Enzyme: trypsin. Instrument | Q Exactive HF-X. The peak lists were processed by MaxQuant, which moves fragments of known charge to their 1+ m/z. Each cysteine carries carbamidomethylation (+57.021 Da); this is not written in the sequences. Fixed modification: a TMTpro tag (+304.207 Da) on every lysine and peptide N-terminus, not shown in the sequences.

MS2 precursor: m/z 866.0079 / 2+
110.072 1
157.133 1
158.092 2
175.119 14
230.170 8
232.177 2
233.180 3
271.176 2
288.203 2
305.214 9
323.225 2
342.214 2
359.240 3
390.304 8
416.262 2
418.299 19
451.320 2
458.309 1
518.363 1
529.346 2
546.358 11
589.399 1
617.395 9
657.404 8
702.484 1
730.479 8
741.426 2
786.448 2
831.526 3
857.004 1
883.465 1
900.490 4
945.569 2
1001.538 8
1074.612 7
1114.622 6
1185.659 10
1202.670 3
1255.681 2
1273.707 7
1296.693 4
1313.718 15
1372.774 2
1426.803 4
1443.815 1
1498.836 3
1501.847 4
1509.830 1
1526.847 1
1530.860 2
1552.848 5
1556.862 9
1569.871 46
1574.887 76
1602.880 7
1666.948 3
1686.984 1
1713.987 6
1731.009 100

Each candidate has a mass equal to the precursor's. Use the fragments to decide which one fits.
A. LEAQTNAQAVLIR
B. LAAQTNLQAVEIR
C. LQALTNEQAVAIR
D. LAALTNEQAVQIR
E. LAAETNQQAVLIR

The answer is C.

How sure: 99%
Fragment annotation:
y1-NH3 158.092
y1 175.119
y2-NH3 271.176
y2 288.203
cleaved tag 305.214
y3-NH3 342.214
y3 359.240
a1 390.304
b1 418.299
y4 458.309
a2 518.363
y5 529.346
b2 546.358
a3 589.399
b3 617.395
y6 657.404
a4 702.484
b4 730.479
y7 786.448
b5 831.526
parent-H2O(2+) 857.004
y8-NH3 883.465
y8 900.490
b6 945.569
y9 1001.538
b7 1074.612
y10 1114.622
y11 1185.659
b8 1202.670
b9 1273.707
y12-NH3 1296.693
y12 1313.718
b10 1372.774
b11 1443.815
parent 1731.009